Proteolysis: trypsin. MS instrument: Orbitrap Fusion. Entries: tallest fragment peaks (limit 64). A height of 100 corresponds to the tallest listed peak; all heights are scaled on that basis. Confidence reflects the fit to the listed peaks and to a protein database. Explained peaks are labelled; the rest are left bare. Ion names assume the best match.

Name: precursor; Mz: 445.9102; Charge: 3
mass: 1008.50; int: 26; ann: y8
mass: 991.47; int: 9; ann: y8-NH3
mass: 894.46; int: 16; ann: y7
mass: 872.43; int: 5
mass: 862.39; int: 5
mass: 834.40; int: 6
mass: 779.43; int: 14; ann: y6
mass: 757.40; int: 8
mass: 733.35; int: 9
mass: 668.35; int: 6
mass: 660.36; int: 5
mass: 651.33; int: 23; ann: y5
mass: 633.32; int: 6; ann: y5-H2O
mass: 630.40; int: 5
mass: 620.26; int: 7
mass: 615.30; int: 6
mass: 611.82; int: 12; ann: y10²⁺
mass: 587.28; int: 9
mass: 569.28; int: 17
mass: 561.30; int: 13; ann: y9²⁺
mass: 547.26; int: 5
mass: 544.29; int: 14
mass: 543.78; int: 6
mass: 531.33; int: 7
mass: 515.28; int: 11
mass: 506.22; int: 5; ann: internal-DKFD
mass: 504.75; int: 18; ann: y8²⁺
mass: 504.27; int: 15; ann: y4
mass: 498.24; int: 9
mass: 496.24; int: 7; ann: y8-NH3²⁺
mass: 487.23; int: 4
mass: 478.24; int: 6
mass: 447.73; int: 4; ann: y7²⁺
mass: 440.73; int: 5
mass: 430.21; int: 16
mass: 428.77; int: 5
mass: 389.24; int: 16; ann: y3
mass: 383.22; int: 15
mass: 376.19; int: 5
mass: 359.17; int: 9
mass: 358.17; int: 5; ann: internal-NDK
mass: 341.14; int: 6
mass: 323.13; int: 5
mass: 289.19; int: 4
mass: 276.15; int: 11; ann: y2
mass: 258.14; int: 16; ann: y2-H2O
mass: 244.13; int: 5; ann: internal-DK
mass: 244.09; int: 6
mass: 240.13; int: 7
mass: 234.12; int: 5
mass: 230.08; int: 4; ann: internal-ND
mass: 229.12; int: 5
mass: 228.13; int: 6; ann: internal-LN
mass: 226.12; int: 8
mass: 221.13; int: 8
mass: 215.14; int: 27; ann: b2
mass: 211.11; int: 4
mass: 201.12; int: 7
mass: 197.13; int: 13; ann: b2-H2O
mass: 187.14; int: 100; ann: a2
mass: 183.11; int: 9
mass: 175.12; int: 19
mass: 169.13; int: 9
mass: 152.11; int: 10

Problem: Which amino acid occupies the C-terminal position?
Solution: Lysine, symbol K.

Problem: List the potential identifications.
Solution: LTLNDKFDLEK
Confidence in the match: 99%
Likely interfering peptide: IDQRFPLDQVADAHR (4+, m/z 445.98): y1 175.12, b2 229.12, y3 383.22, y4 498.24, y5 569.28, y6 668.35, b6 757.40